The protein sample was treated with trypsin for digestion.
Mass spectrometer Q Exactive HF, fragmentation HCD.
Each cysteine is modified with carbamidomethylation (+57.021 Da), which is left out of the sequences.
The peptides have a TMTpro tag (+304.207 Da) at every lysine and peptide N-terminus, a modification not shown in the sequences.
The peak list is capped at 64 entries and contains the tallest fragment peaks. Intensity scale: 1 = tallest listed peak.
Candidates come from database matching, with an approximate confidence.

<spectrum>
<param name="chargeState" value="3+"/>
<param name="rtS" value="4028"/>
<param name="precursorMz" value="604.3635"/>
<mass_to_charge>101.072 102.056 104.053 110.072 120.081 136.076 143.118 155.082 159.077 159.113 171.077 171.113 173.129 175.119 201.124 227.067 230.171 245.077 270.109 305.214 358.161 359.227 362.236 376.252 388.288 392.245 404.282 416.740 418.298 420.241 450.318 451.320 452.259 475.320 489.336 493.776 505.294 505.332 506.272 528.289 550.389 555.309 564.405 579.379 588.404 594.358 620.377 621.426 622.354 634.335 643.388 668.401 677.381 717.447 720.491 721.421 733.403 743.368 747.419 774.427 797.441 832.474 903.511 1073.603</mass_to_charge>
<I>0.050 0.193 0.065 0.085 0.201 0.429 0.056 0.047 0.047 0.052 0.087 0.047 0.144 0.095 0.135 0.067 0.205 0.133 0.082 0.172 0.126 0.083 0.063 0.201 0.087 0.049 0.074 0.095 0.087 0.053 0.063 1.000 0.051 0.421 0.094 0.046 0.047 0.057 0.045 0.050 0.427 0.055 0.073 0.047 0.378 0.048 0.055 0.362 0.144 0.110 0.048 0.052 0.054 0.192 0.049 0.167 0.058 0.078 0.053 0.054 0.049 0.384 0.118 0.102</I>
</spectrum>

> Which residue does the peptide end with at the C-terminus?
Lysine [K].

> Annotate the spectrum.
451.320	y1
550.389	y2
621.426	y3
720.491	y4
376.252	b1
475.320	b2
588.404	b3
717.447	b4
832.474	b5
903.511	b6
143.118	int(VA-CO)
171.113	int(VA)
227.067	int(ED-H2O)
245.077	int(ED)
358.161	int(LED)
102.056	E immonium
305.214	cleaved tag

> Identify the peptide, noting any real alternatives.
AVLEDATSVAVK
How sure: 99%